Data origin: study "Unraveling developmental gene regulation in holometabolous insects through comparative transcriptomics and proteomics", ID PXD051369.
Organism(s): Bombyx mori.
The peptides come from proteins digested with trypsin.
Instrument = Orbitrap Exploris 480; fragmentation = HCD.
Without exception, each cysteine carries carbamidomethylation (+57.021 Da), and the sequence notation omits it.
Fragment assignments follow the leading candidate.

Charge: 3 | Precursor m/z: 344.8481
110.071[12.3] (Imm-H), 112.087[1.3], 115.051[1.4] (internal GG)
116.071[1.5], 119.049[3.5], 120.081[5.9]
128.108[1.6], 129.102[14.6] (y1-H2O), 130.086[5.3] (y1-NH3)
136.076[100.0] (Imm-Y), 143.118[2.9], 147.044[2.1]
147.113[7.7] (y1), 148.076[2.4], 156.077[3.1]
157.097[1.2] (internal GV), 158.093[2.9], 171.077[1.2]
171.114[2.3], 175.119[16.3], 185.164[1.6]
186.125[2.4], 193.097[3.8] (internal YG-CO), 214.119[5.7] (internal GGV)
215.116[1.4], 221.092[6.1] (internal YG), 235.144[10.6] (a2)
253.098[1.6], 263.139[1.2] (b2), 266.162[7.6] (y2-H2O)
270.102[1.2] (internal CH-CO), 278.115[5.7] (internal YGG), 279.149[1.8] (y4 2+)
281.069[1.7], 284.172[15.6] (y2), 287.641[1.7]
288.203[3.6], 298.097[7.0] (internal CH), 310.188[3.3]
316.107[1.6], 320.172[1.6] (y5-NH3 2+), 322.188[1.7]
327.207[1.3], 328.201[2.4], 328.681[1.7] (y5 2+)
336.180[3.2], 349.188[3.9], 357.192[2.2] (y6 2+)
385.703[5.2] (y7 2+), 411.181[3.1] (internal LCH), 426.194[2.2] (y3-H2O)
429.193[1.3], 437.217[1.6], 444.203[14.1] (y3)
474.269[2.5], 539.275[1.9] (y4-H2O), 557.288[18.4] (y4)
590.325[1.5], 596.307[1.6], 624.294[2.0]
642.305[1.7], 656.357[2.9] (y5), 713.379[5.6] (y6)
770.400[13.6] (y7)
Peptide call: VYGGVLCHK 99%
Mods: only the fixed ones | Calculated monoisotopic mass: 1031.5222 Da | Precursor error: +0.2 ppm | Explained intensity: 76% | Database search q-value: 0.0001 | Source protein: Large ribosomal subunit protein eL34 (RpL34, Q5UAQ5) | Residues: 75-83 | Neutral mass: 1031.522 Da | Order taken from the database: V1-Y2